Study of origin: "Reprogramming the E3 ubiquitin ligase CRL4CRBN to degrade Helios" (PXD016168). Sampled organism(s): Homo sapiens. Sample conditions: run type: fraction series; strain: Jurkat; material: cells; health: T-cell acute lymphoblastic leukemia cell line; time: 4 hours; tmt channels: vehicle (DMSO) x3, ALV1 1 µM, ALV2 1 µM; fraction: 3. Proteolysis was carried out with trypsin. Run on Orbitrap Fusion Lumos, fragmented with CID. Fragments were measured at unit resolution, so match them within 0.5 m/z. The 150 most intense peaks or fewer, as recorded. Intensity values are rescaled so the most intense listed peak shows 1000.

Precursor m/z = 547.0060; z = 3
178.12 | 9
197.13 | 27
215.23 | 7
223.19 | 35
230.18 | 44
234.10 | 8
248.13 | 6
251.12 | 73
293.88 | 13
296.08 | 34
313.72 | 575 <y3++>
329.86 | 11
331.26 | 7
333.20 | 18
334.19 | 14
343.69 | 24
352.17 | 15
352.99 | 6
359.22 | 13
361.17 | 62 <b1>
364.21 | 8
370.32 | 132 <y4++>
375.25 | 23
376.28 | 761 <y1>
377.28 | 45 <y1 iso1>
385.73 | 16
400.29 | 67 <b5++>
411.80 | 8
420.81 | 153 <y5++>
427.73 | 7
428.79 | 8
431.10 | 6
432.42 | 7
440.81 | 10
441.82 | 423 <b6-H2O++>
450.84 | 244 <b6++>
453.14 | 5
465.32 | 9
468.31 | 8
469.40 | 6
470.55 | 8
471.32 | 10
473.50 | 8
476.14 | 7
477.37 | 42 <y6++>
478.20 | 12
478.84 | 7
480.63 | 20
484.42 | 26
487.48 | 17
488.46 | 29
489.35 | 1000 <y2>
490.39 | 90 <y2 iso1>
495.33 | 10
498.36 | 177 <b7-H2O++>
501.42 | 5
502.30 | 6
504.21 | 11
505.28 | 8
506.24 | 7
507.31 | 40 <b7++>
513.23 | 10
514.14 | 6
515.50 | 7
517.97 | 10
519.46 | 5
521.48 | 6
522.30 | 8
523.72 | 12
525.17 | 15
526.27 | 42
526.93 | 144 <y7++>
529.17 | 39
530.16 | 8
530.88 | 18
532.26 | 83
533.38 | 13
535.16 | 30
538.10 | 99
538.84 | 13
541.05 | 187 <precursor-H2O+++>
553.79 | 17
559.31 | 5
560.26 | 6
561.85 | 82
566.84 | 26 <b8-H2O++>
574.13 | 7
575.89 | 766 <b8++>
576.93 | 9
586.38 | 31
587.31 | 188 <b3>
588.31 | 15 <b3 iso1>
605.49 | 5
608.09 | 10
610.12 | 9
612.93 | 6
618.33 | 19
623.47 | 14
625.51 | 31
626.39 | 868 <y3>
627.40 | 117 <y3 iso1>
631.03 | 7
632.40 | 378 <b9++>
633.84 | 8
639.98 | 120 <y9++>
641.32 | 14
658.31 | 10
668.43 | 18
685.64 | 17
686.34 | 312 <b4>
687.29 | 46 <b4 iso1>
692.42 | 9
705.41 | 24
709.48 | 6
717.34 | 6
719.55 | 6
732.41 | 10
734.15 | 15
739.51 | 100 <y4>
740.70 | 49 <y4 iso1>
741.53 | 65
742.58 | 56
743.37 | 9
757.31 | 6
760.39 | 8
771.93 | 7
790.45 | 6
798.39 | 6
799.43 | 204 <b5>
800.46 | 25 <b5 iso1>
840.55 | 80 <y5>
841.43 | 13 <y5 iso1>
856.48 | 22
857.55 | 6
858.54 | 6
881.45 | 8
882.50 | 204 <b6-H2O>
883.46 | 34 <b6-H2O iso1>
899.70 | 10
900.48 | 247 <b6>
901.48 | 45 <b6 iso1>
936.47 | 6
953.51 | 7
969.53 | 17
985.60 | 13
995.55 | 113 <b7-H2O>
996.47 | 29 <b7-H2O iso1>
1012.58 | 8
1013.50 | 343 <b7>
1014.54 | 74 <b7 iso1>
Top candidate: [TMT6plex]-MPEVITIHLK[TMT6plex]
Assignment confidence: high, 99%
Chemical formula: C70[13C]8H133N15[15N]2O18S
Monoisotopic mass: 1637.9944 Da
Error: +1.1 ppm
Intensity explained: 83%
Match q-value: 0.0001
Organism: Homo sapiens